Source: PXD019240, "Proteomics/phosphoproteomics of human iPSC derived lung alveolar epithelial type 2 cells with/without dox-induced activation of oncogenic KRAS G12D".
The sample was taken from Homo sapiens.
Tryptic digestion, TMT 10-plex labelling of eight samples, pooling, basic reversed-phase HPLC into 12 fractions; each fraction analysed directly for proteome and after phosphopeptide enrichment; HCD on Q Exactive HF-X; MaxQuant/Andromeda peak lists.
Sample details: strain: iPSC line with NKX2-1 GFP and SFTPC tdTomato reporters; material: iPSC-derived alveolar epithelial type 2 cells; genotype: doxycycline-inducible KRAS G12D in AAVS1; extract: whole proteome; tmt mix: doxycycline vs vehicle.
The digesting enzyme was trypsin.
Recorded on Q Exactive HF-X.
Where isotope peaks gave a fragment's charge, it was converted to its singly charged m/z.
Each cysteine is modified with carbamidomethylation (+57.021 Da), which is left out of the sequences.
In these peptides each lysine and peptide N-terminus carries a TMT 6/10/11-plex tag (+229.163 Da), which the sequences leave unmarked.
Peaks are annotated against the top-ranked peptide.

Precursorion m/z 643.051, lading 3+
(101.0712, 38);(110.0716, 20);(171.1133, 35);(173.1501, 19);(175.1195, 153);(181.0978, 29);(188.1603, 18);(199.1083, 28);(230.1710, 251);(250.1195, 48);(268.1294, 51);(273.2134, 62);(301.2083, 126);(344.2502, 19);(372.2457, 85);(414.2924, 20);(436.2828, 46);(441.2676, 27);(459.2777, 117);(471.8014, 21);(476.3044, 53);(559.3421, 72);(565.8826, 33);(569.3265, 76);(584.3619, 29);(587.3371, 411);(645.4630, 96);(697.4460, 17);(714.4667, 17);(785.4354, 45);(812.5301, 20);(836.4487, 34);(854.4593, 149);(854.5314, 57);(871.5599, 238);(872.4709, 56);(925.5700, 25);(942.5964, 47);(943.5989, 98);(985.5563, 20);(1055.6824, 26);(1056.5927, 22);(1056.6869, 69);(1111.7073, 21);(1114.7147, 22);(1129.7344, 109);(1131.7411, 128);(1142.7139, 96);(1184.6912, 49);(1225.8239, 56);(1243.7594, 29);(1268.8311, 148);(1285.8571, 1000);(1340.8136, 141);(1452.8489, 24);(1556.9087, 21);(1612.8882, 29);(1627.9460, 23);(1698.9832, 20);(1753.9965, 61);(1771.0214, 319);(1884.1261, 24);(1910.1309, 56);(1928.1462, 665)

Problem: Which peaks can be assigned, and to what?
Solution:
- 101.0712: imm(Q)
- 175.1195: y1
- 230.1710: cleaved tag
- 273.2134: a1
- 301.2083: b1
- 344.2502: a2
- 372.2457: b2
- 436.2828: y5^2
- 441.2676: b3-18
- 459.2777: b3
- 471.8014: y6^2
- 559.3421: a4
- 569.3265: b4-18
- 584.3619: int PEK
- 587.3371: b4
- 645.4630: y3
- 697.4460: int PEKL
- 785.4354: b6
- 854.4593: b7-18
- 854.5314: y5-17
- 871.5599: y5
- 872.4709: b7
- 925.5700: y6-17
- 942.5964: y6
- 985.5563: b8
- 1055.6824: y7
- 1056.5927: b9
- 1142.7139: y8
- 1243.7594: y9
- 1340.8136: y10

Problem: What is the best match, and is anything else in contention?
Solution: AASQPTSLAPEKLR [almost certain, 99%]

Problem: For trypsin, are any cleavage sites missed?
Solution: It contains 1, located after K12.

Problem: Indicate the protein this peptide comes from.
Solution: Membrane-bound acylglycerophosphatidylinositol O-acyltransferase MBOAT7 (MBOAT7, Q96N66), residues 457 to 470.